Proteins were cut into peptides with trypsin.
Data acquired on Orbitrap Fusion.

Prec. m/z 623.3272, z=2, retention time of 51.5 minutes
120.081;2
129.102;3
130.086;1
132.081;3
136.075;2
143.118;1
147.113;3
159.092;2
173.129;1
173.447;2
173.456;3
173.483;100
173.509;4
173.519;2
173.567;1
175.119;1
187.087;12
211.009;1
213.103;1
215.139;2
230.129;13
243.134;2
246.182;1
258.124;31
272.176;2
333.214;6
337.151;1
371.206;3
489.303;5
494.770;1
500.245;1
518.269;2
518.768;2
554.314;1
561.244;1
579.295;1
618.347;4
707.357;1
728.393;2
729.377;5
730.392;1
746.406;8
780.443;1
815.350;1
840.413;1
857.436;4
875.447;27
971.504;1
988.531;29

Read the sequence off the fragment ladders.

Precursor: m/z 623.3272; charge: 2+; neutral mass: 1244.640 Da.

y-ion series, C-terminus onward, starting at 19.018 (water plus a proton):
y1 147.113: +128.095 = K
y2 246.182: +99.069 = V
y3 333.214: +87.032 = S
y(n) 489.303: +156.089 = tentatively R, or G + V, order unknown
y(n) 618.347: +129.044 = E
y(n) 746.406: +128.059 = Q
y(n) 875.447: +129.041 = E
y(n) 988.531: +113.084 = L/I
Remainder from the last y ion to MH+: 257.12 = tentatively A + W, or E + Q, order unknown

Starting from a proton (1.007), the b series reads from the N-terminus:
b2 258.124: +257.117 = tentatively A + W, or E + Q, order unknown
b3 371.206: +113.082 = L/I

Combined: (257.117 Da)LEQE(156.089 Da)SVK. These steps give only the mass of each gap. I and L are not distinguished.

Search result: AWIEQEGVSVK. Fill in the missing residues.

Gap 257.117 -> AW (257.116)
Gap 156.089 -> GV (156.090)
Its calculated mass is 1244.640 Da, and the precursor gives 1244.640.

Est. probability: 99%
Peak labels: 258.124 (b2), 988.531 (y9), 875.447 (y8), 230.129 (a2), 746.406 (y7), 333.214 (y3), 489.303 (y5), 729.377 (y7-NH3), 857.436 (y8-H2O), 618.347 (y6), 129.102 (y1-H2O), 371.206 (b3), 147.113 (y1), 243.134 (int. IE), 215.139 (int. IE-CO), 728.393 (y7-H2O), 159.092 (imm W), 971.504 (y9-NH3), 494.770 (y9^2), 246.182 (y2), 130.086 (y1-NH3), 579.295 (y10-NH3^2)